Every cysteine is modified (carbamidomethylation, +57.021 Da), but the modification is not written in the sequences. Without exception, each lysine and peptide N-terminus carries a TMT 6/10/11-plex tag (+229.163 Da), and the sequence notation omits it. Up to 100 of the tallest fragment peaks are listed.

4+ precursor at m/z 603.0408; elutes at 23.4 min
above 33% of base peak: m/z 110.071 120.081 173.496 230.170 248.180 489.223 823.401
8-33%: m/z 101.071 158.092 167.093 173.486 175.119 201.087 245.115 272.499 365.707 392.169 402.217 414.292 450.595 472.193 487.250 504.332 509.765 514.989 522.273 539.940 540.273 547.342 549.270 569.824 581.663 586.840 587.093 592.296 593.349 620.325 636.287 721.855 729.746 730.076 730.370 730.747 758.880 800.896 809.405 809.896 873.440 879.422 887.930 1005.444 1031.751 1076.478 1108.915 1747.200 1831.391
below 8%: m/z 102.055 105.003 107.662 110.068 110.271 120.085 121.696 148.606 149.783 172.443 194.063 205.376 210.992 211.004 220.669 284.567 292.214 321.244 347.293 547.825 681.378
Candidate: RSEQLREESDGEQFPGCR - 0.90
Modifications: only the fixed ones | Elemental formula: C95[13C]4H158N31[15N]O36S | Theoretical neutral mass: 2408.1342 Da | Precursor error: -0.0 ppm | Explained intensity: 32% | Bond coverage: 8 of 17 | Precursor neutral mass: 2408.134 Da | Residues the ladder does not order: R1-Q4, L5-D10, G16-C17
Matched peaks: 489.22 [y(4)]; 230.17 [intact tag]; 823.40 [b(12)(2+)]; 120.08 [F immonium]; 487.25 [b(10)(3+)]; 730.37 [b(10)(2+)]; 175.12 [y(1)]; 245.12 [y(4)(2+)]; 365.71 [b(4)(2+)]; 392.17 [y(3)]; 549.27 [b(12)(3+)]; 721.86 [b(10)-NH3(2+)]; 758.88 [b(11)(2+)]; 636.29 [y(5)]; 101.07 [Q immonium]; 472.19 [y(4)-NH3]; 158.09 [y(1)-NH3]; 102.06 [E immonium]

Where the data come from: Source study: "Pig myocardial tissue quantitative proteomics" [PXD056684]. The analysed material came from Sus scrofa domesticus. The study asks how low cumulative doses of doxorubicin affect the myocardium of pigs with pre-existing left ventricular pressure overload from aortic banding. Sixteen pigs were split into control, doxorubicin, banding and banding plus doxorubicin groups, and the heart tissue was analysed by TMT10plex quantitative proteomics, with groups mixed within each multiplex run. The sample: strain: Large White; material: myocardial tissue. Digestion enzyme: trypsin. Acquisition details: instrument Orbitrap Fusion, fragmentation HCD.